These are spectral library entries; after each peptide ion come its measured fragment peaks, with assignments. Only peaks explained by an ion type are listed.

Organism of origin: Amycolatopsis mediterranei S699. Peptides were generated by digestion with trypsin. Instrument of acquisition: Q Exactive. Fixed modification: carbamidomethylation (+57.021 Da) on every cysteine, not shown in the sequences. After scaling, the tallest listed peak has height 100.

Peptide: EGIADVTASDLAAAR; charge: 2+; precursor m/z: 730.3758
143.117 = 3.2 "internal-GI-CO", 169.060 = 4.0 "b2-H2O", 171.113 = 3.2 "internal-GI", 175.119 = 10.3 "y1", 187.071 = 23.1 "b2", 282.144 = 19.4 "b3-H2O",
286.140 = 3.3 "internal-ADV", 300.155 = 22.8 "b3", 317.191 = 5.8 "y3", 353.182 = 11.0 "b4-H2O", 468.206 = 19.8 "b5-H2O", 486.218 = 3.9 "b5",
501.314 = 21.2 "y5", 616.340 = 6.3 "y6", 703.377 = 25.5 "y7", 774.407 = 39.8 "y8", 875.457 = 100.0 "y9", 974.526 = 29.7 "y10",
1089.554 = 42.3 "y11", 1160.590 = 39.4 "y12"
P(correct): 0.99

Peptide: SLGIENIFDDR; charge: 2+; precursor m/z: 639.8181
120.081 = 12.8 "imm F", 143.118 = 31.7 "internal-LG-CO", 171.112 = 7.0 "internal-LG", 173.128 = 100.0 "a2", 175.119 = 26.0 "y1", 201.123 = 34.5 "b2",
258.145 = 39.3 "b3", 290.145 = 38.2 "y2", 300.155 = 3.8 "internal-GIE", 405.174 = 6.5 "y3", 552.241 = 24.8 "y4", 665.322 = 12.8 "y5",
779.367 = 29.4 "y6", 908.409 = 50.0 "y7", 1021.487 = 4.0 "y8", 1078.516 = 54.4 "y9"
P(correct): 0.99

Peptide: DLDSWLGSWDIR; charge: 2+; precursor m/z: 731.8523
159.091 = 24.5 "imm W", 175.119 = 9.3 "y1", 201.123 = 86.2 "a2", 229.119 = 40.1 "b2", 274.118 = 7.3 "internal-SW", 288.202 = 86.8 "y2",
344.144 = 34.5 "b3", 403.232 = 7.0 "y3", 413.165 = 9.6 "b4-H2O", 431.176 = 21.6 "b4", 599.237 = 10.4 "b5-H2O", 617.250 = 8.5 "b5",
676.345 = 10.4 "y5", 846.449 = 100.0 "y7", 1032.516 = 24.1 "y8", 1119.547 = 20.8 "y9", 1234.565 = 26.3 "y10"
P(correct): 0.99

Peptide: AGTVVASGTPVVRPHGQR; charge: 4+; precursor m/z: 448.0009
129.065 = 5.3 "b2", 131.081 = 4.9 "internal-GT-CO", 143.117 = 11.9 "internal-VA-CO", 159.076 = 7.9 "internal-GT", 169.133 = 8.4 "internal-PV-CO", 171.113 = 8.2 "internal-VA",
171.149 = 9.0 "internal-VV-CO", 173.128 = 20.4 "internal-TV-CO", 175.119 = 14.0 "y1", 183.112 = 6.0 "internal-TV-H2O", 197.128 = 5.4 "internal-PV", 199.143 = 4.3 "internal-VV",
201.123 = 10.7 "internal-TV", 212.103 = 10.6 "b3-H2O", 230.113 = 8.5 "b3", 311.170 = 9.3 "b4-H2O", 329.180 = 3.8 "b4", 349.204 = 19.2 "y9^3",
410.239 = 4.4 "b5-H2O", 425.242 = 19.9 "y7^2", 474.777 = 24.4 "y8^2", 481.275 = 2.8 "b6-H2O", 514.791 = 10.0 "y9-NH3^2", 523.303 = 100.0 "y9^2",
573.824 = 2.9 "y10^2", 593.331 = 4.1 "y11-H2O^2", 594.312 = 9.7 "y5", 602.337 = 18.2 "y11^2", 625.329 = 3.8 "b8-H2O", 636.848 = 9.2 "y12-H2O^2",
645.853 = 43.0 "y12^2", 672.368 = 9.9 "y13-H2O^2", 681.373 = 35.8 "y13^2", 730.908 = 7.5 "y14^2", 832.448 = 2.7 "y7-NH3"
P(correct): 0.99